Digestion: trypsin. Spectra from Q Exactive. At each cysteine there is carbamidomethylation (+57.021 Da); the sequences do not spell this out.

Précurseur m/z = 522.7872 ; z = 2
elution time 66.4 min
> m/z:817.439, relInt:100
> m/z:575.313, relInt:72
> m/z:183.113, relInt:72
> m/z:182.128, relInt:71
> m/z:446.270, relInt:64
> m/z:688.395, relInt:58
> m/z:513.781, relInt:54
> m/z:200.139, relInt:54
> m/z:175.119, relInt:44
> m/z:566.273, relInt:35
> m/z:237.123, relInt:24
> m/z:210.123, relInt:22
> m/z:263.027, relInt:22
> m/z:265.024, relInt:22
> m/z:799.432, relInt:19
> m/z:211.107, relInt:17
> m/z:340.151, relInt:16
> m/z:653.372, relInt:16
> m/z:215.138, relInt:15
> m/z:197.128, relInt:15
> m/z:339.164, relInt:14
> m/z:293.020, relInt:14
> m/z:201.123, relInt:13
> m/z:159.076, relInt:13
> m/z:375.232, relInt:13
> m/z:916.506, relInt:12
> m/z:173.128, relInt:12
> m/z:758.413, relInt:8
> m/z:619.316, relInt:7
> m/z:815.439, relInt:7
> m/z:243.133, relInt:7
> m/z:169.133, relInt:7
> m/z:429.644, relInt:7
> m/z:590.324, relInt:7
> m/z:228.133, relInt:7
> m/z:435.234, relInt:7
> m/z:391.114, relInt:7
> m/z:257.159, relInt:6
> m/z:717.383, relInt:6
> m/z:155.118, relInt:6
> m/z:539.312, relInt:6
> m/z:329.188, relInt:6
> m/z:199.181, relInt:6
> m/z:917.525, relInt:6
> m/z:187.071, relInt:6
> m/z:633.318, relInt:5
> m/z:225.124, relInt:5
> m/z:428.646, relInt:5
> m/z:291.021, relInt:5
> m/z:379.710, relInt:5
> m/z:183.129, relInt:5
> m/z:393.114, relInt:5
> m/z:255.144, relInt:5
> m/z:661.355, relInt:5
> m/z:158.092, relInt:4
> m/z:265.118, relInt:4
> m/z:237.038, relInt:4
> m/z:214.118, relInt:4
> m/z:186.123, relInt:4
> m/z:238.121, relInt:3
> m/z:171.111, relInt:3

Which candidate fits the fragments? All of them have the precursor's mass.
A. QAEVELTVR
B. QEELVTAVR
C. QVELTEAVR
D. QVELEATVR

The answer is D.

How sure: very high, 99%
Peak identities: 158.092 y1-NH3 | 173.128 int. TV-CO | 175.119 y1 | 183.113 int. TV-H2O | 200.139 a2 | 201.123 int. TV | 210.123 b2-H2O | 211.107 b2-NH3 | 215.138 int. EL-CO | 225.124 int. EL-H2O | 228.133 b2 | 243.133 int. EL | 257.159 y2-NH3 | 339.164 b3-H2O | 340.151 b3-NH3 | 375.232 y3 | 446.270 y4 | 513.781 parent-H2O(2+) | 575.313 y5 | 688.395 y6 | 799.432 y7-H2O | 817.439 y7 | 916.506 y8